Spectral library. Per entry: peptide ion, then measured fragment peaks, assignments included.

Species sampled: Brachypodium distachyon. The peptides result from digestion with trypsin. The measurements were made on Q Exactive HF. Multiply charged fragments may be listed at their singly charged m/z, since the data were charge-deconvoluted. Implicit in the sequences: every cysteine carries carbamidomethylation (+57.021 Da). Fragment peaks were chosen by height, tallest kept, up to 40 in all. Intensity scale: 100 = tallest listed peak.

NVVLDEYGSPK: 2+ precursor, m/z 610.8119
(110.071,8), (120.081,7), (127.087,9), (129.102,39) <y1-H2O>, (141.102,11)
(147.113,7) <y1>, (169.097,17), (173.128,11), (175.118,6), (183.113,6)
(185.092,6) <int SP>, (185.164,5), (186.124,100) <a2>, (199.180,17), (201.123,11)
(214.119,56) <b2>, (215.340,23), (226.155,6) <y2-H2O>, (227.102,5), (227.176,5)
(244.166,18) <y2>, (309.130,9), (313.188,21) <b3>, (326.171,4), (331.197,7) <y3>
(358.208,11), (388.218,6) <y4>, (445.236,5), (551.281,8) <y5>, (680.322,7) <y6>
(682.347,8), (706.353,22), (709.325,27), (781.416,7), (795.352,11) <y7>
(819.434,6), (908.432,35) <y8>, (1007.505,44) <y9>, (1021.532,5), (1221.637,14)
Confidence: 99%